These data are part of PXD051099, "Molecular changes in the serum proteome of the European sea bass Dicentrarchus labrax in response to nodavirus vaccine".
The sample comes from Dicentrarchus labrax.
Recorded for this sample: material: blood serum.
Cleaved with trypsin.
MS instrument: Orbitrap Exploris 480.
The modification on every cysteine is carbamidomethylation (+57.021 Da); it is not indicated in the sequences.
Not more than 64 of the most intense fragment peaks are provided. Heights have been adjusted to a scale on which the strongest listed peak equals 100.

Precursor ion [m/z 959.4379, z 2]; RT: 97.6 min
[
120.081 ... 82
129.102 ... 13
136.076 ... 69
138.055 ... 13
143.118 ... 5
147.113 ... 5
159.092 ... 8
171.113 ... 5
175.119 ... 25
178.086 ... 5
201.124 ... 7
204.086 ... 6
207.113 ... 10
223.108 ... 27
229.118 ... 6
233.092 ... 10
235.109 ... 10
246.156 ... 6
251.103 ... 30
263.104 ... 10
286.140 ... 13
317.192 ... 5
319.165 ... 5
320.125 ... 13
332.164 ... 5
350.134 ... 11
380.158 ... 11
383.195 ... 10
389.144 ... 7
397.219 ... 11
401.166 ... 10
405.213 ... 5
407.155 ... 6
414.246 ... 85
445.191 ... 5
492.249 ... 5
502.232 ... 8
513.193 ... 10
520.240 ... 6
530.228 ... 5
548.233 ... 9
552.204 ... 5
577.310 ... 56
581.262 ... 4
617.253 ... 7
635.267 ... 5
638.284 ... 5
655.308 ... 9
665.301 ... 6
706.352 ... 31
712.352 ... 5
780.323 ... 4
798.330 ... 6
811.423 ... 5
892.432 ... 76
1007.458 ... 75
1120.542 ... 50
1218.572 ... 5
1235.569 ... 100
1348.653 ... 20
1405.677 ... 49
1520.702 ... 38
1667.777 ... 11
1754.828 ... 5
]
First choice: YSFDGLDLDWEYPAAR
Confidence: very high
Alternative assignments: none close
Chemical formula: C89H120N20O28 | Precursor mass error: +1.6 ppm | Share of listed intensity explained: 86% | Bond coverage: 14 of 15 | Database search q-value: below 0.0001 | Observed mass: 1916.861 Da
Annotated peaks: 1235.57 = y10 | 414.25 = y4 | 120.08 = imm F | 892.43 = y7 | 1007.46 = y8 | 136.08 = imm Y | 577.31 = y5 | 1120.54 = y9 | 1405.68 = y12 | 1520.70 = y13 | 706.35 = y6 | 251.10 = b2 | 223.11 = a2 | 175.12 = y1 | 1348.65 = y11 | 320.13 = int(FDG) | 286.14 = int(DGL) | 397.22 = y4-NH3 | 1667.78 = y14 | 380.16 = b3-H2O | 350.13 = int(SFD) | 235.11 = int(SF) | 207.11 = int(SF-CO) | 401.17 = int(DGLD) | 513.19 = b4 | 263.10 = int(FD) | 233.09 = b2-H2O | 159.09 = imm W | 201.12 = int(LD-CO) | 798.33 = b7 | 407.16 = int(SFDG) | 246.16 = y2 | 229.12 = int(LD) | 143.12 = int(GL-CO) | 317.19 = y3 | 171.11 = int(GL) | 530.23 = int(DLDW) | 552.20 = b5-H2O | 780.32 = b7-H2O